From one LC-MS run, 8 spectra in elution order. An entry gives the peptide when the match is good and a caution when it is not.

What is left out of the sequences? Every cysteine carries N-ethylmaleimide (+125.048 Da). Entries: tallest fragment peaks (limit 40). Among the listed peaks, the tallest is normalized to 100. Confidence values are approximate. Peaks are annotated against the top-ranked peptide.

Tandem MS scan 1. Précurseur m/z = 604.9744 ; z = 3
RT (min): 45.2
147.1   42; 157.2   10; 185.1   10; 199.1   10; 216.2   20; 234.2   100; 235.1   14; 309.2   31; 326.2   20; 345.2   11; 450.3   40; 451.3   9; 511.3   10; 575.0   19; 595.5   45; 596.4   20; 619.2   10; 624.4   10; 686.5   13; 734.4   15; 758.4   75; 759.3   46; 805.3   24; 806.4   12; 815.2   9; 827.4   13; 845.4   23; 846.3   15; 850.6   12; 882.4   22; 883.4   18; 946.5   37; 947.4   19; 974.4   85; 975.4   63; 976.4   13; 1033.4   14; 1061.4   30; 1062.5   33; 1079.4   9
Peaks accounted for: no ion series assigned
Putative IDs: unidentified

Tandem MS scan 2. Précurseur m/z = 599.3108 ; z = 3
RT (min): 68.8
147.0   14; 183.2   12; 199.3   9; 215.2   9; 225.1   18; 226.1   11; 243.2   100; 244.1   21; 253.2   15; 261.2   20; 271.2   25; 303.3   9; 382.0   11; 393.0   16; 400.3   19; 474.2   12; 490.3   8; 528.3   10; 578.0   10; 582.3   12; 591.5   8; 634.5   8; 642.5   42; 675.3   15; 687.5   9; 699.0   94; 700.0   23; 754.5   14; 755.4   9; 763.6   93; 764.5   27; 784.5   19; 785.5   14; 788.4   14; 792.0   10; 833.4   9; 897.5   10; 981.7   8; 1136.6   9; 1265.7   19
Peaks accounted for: 147.0 = y1 +K | 261.2 = y2 +N | 490.3 = y4 +ND | 675.3 = y6 +GQ | 788.4 = y7 +L | 578.0 = y10²⁺ +RPI | 642.5 = y11²⁺ +E | 699.0 = y12²⁺ +I | 763.6 = y13²⁺ +E | 271.2 = b2 +[Acetyl]-DL | 1136.6 = y10-H2O | 754.5 = y13-H2O²⁺ | 253.2 = b2-H2O | 243.2 = a2 or y2-H2O
Putative IDs:
- [Acetyl]-DLEIERPILGQNDNK (80%)

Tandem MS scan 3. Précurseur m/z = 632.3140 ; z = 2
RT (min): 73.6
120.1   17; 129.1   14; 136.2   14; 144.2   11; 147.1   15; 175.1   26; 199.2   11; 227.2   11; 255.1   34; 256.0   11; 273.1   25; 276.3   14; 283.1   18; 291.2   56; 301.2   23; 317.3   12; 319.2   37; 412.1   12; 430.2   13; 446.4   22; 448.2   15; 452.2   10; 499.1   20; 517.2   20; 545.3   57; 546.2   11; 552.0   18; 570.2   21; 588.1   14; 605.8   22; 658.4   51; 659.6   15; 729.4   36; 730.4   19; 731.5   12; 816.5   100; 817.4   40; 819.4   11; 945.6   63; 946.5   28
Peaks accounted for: 175.1 = y1 +R | 317.3 = y3 +AA | 545.3 = y5 +VE | 273.1 = y5²⁺ | 658.4 = y6 +I | 729.4 = y7 +A | 816.5 = y8 +S | 945.6 = y9 +E | 319.2 = b2 +[Acetyl]-EF | 448.2 = b3 +E | 301.2 = b2-H2O | 430.2 = b3-H2O | 517.2 = b4-H2O | 144.2 = a1 | 291.2 = a2 | 120.1 = imm. F | 546.2 = y5 iso1 | 730.4 = y7 iso1 | 817.4 = y8 iso1 | 946.5 = y9 iso1
Putative IDs:
- [Acetyl]-EFESAIVEAAR (70%)

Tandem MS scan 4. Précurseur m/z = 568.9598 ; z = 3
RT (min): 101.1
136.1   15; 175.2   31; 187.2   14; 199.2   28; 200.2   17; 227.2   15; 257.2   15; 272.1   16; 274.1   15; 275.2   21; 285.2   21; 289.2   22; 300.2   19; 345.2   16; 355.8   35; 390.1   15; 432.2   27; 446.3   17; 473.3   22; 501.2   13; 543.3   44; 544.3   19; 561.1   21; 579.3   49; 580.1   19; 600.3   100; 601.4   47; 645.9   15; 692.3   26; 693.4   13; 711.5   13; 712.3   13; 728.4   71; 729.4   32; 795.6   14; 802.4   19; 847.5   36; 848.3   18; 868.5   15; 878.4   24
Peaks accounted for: 175.2 = y1 +R | 274.1 = y2 +V | 345.2 = y3 +A | 446.3 = y4 +T | 543.3 = y5 +P | 272.1 = y5²⁺ | 600.3 = y6 +G | 728.4 = y7 +Q | 432.2 = b3 +[Acetyl]-IFE | 579.3 = b4 +M[Oxidation] | 692.3 = b5 +L | 878.4 = b7 +EG | 257.2 = y2-NH3 | 355.8 = y7-H2O²⁺ | 285.2 = b2-H2O | 275.2 = a2 | 544.3 = y5 iso1 | 580.1 = b4 iso1 | 601.4 = y6 iso1 | 693.4 = b5 iso1 | 729.4 = y7 iso1
Putative IDs:
- [Acetyl]-IFEM[Oxidation]LEGVQGPTAVR (85%)
Mods: acetylation on the N-terminus and oxidation on M4; Matched intensity: 66%; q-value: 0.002

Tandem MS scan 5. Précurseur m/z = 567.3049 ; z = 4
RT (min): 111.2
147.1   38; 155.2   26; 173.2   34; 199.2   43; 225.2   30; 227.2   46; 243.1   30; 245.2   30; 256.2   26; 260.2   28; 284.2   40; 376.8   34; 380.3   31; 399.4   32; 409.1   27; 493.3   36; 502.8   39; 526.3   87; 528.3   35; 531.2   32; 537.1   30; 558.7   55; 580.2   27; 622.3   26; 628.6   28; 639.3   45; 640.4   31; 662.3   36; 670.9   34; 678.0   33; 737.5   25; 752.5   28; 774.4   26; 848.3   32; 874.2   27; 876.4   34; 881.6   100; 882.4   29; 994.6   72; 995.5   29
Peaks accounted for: 147.1 = y1 +K | 260.2 = y2 +I | 526.3 = y4 +HE | 639.3 = y5 +L | 752.5 = y6 +I | 376.8 = y6²⁺ | 881.6 = y7 +E | 994.6 = y8 +L | 284.2 = b2 +[Acetyl]-IQ | 399.4 = b3 +D | 528.3 = b4 +E | 580.2 = b9²⁺ | 243.1 = y2-NH3 | 622.3 = y5-NH3 | 256.2 = a2 | 995.5 = y8 iso1
Putative IDs:
- [Acetyl]-IQDEENKM[Oxidation]LLLEILHEIK (90%)
Mods: acetylation on the N-terminus and oxidation on M8; Matched intensity: 46%; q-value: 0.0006; Taxon: Homo sapiens

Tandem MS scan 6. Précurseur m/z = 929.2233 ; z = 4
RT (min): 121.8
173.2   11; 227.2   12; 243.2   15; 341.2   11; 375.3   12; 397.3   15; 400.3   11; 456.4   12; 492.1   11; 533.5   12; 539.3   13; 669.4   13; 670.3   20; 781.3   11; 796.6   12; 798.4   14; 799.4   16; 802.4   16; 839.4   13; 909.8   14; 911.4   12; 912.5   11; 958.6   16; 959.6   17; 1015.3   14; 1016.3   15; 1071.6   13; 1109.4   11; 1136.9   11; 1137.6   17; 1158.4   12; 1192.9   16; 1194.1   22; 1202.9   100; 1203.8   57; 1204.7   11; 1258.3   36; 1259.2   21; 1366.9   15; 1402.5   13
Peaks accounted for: 375.3 = y3 +KDI | 958.6 = y8 | 670.3 = y16³⁺ | 1202.9 = y20²⁺ | 802.4 = y20³⁺ | 1366.9 = y23²⁺ +TVQ | 1402.5 = y24²⁺ +A | 1016.3 = y26³⁺ +EL | 341.2 = b3 +[Acetyl]-LNA | 669.4 = b6 +TNI | 798.4 = b7 +E | 911.4 = b8 +L | 456.4 = b8²⁺ | 539.3 = b5-NH3
Putative IDs:
- [Acetyl]-LNATNIELATVQPGQNFHMFTKEELEEVIKDI (35%)

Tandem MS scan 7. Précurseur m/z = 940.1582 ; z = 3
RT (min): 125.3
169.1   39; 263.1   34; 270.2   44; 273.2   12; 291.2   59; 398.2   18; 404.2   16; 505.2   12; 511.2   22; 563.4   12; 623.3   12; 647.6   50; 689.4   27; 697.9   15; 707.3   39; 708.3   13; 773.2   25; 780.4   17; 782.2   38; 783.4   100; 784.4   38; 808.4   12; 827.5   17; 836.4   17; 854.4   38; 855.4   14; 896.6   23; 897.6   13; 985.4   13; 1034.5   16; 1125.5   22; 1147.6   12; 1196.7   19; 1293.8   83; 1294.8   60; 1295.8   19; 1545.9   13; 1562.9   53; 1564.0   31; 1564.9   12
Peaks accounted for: 783.4 = y7 | 896.6 = y8 +I | 1196.7 = y11 +GNE | 1293.8 = y12 +P | 647.6 = y12²⁺ | 697.9 = y13²⁺ +T | 1562.9 = y15 +PA | 782.2 = y15²⁺ | 291.2 = b2 +[Acetyl]-TF | 404.2 = b3 +I | 505.2 = b4 +T | 707.3 = b6 +SD | 854.4 = b7 +F | 985.4 = b8 +M | 1545.9 = y15-NH3 | 773.2 = y15-H2O²⁺ | 273.2 = b2-H2O | 836.4 = b7-H2O | 1125.5 = b10-H2O | 263.1 = a2 | 708.3 = b6 iso1 | 784.4 = y7 iso1 | 855.4 = b7 iso1 | 1294.8 = y12 iso1 | 1564.0 = y15 iso1
Putative IDs:
- [Acetyl]-TFITSDFMTGIPATPGNEIPVEVVLK (40%)

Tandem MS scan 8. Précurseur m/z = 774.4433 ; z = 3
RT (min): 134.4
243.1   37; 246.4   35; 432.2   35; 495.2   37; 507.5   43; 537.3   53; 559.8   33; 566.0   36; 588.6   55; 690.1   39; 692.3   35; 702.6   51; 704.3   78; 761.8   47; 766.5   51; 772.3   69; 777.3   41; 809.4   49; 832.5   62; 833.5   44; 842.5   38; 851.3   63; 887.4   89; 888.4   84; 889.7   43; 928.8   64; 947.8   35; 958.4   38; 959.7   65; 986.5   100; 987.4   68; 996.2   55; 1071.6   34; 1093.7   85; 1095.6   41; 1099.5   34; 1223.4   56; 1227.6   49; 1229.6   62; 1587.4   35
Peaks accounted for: 704.3 = y6 | 832.5 = y7 +Q | 1093.7 = y9 +FN | 772.3 = b6 | 887.4 = b7 +D | 986.5 = b8 +V | 1099.5 = b9 +L | 809.4 = b13²⁺ | 987.4 = b8 iso1
Putative IDs:
- [Acetyl]-KLFDLLDVLEFNQVVIFVK (80%)

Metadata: Organisms in this study: Homo sapiens and Mus musculus. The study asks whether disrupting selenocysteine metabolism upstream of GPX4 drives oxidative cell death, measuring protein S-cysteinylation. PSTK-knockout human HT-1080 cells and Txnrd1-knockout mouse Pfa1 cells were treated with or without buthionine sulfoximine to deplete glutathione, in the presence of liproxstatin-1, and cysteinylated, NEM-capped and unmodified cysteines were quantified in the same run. Recorded for this sample: extract: in-gel tryptic digest. The peptides come from proteins digested with trypsin. Mass spectrometer: Orbitrap Fusion Lumos. Fragmentation method: HCD. Fragments were measured at unit resolution, so match them within 0.5 m/z.